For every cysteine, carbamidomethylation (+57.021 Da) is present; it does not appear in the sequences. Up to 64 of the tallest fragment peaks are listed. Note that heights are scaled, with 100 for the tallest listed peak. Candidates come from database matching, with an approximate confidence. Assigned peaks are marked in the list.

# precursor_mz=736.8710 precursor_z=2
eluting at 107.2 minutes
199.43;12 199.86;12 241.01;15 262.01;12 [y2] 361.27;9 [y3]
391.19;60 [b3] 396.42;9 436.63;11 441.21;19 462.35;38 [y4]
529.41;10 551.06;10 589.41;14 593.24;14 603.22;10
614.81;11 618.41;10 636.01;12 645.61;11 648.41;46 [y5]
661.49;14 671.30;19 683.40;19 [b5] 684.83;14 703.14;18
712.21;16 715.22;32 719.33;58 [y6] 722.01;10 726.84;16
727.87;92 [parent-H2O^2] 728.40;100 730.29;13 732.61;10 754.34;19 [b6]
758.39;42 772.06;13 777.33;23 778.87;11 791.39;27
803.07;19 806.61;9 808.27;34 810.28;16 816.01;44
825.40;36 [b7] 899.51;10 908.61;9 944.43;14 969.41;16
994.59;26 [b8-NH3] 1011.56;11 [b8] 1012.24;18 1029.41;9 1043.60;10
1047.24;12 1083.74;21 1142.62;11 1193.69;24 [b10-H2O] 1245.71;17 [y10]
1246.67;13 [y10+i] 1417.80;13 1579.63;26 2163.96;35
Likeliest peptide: NLYYEAAWTVDK
ID confidence: 99%
Runners-up: none
Mods: none
Chemical formula: C69H97N15O21
Calculated mass: 1471.6983 Da
Mass error: +19.7 ppm
Matched intensity: 35%
Cleavages seen: 8 of 11
Measured neutral mass: 1471.727 Da
Order not shown by the fragments: N1-L2, Y4-E5, D11-K12

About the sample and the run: Origin (species): Desulfonema magnum str. Montpellier. Cell pellets lysed in urea/thiourea buffer, reduced, alkylated, in-solution trypsin digest (1 µg); nanoLC trap-column with 25 cm C18 column, 240 min gradient; captive spray ESI, amaZon speed ETD ion trap, positive mode, top-20 MS/MS. Sample conditions: material: cells; medium: 3-phenylpropanoate; extract: whole-cell lysate, in-solution tryptic digest (shotgun). Digestion: trypsin. Acquired on Bruker Daltonics amaZon series. Fragments were measured at unit resolution, so match them within 0.5 m/z.